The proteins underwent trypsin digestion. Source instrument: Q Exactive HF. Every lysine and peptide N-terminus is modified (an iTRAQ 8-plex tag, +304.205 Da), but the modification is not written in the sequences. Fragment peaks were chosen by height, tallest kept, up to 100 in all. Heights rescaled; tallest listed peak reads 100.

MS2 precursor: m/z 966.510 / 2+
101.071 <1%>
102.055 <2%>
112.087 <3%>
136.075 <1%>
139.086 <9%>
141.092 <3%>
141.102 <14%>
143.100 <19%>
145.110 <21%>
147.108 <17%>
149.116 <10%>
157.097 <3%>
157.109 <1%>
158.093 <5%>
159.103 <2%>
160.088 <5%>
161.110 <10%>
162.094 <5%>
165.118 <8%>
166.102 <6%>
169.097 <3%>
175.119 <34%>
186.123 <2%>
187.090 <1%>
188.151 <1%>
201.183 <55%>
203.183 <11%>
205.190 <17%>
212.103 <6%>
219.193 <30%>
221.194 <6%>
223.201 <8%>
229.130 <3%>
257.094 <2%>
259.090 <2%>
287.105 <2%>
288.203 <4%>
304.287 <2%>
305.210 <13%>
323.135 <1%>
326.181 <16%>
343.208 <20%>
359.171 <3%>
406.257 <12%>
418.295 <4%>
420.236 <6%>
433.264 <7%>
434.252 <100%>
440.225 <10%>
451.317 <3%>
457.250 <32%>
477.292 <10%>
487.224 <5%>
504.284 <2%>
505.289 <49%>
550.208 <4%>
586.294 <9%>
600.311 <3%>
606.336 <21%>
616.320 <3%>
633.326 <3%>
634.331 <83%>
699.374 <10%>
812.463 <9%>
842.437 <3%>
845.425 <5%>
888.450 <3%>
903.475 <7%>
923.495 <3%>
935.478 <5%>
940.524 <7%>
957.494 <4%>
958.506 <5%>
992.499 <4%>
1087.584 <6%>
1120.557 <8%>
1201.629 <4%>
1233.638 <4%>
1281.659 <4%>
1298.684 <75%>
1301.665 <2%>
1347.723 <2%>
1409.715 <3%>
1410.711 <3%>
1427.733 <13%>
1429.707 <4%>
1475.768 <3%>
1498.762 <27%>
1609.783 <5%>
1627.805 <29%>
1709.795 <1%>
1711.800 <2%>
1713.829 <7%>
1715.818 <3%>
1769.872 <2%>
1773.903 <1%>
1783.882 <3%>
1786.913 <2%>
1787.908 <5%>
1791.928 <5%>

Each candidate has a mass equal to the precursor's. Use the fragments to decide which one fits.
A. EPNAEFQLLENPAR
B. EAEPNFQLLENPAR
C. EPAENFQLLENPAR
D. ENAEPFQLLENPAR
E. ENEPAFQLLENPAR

B - EAEPNFQLLENPAR. How many b and y ions match? 15 for A, 20 for B, 16 for C, 15 for D and 15 for E.

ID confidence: very high, 99%
Annotated peaks:
immonium Q	101.071
immonium E	102.055
immonium R-NH3	112.087
PA-CO internal	141.102
y1-H2O	157.109
y1-NH3	158.093
PA internal	169.097
y1	175.119
PN internal	212.103
y2-NH3	229.130
whole tag	305.210
y3-NH3	326.181
y3	343.208
PNF internal	359.171
a1	406.257
b1	434.252
y4-NH3	440.225
y4	457.250
a2	477.292
b2	505.289
y5	586.294
PNFQL internal	600.311
a3	606.336
b3-H2O	616.320
b3	634.331
y6	699.374
y7	812.463
b5	845.425
y8-NH3	923.495
y8	940.524
precursor-H2O 2+	957.494
b6	992.499
y9	1087.584
b7	1120.557
y10	1201.629
b8	1233.638
y11-NH3	1281.659
y11	1298.684
y12-H2O	1409.715
y12-NH3	1410.711
y12	1427.733
b10	1475.768
y13	1498.762